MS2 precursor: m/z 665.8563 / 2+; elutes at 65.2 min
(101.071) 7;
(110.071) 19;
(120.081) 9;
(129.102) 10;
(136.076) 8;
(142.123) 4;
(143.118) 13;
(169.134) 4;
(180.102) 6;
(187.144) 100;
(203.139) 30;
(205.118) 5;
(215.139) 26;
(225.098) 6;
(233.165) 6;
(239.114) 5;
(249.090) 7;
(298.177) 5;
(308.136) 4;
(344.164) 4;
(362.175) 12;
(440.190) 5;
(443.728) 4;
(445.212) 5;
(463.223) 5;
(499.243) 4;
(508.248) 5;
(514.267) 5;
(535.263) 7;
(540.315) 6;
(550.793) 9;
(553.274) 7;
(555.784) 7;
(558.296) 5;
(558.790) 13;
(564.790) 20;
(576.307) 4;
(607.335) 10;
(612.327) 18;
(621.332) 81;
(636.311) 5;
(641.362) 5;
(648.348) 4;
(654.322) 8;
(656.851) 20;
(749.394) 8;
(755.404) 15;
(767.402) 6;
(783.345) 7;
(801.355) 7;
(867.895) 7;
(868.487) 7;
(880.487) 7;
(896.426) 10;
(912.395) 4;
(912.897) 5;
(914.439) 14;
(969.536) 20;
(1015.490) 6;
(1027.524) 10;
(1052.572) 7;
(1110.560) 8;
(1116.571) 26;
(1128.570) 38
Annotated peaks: H immonium = 110.071 | a2 = 187.144 | y2 = 203.139 | b2 = 215.139 | internal-HS = 225.098 | internal-TH = 239.114 | internal-M[+15.9949]T = 249.090 | b3-CH4SO = 298.177 | b3-H2O = 344.164 | b3 = 362.175 | internal-NTHS = 440.190 | b4-H2O = 445.212 | b4 = 463.223 | b9-H2O++ = 499.243 | b9++ = 508.248 | y5 = 540.315 | b10-H2O++ = 555.784 | b5-H2O = 558.296 | y10++ = 558.790 | b10++ = 564.790 | b5 = 576.307 | b11-H2O++ = 612.327 | b11++ = 621.332 | y6 = 641.362 | prec-H2O++ = 656.851 | y7 = 755.404 | y8 = 868.487 | y9 = 969.536 | b9 = 1015.490 | y10-CH4SO = 1052.572 | b10-H2O = 1110.560 | y10 = 1116.571 | b10 = 1128.570
Leading candidate: TLM[+15.9949]TLNTHSLLA
Estimated confidence: 0.99
Other contenders: n/a
Modifications: oxidation on M3
Theoretical neutral mass: 1329.6962 Da
Precursor error: +1.4 ppm
Intensity explained: 71%
Bond coverage: 9 of 11
From protein: NADH-ubiquinone oxidoreductase chain 4L (MT-ND4L, P03901)
Organism: Homo sapiens
Order not shown by the fragments: T1-L2, H8-S9

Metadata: Taxonomy: Homo sapiens. Conditions of this sample: run type: fraction series; strain: SK-N-MC expressing HLA-A*02:01; material: cells; health: Ewing sarcoma; treatment: interferon gamma; dose: 100 IU/mL; time: 24 h; extract: HLA class I peptides (bb7.2 immunoprecipitation); fraction: 6. The peptides were analyzed without enzymatic digestion. Mass spectrometer Orbitrap Fusion, fragmentation HCD.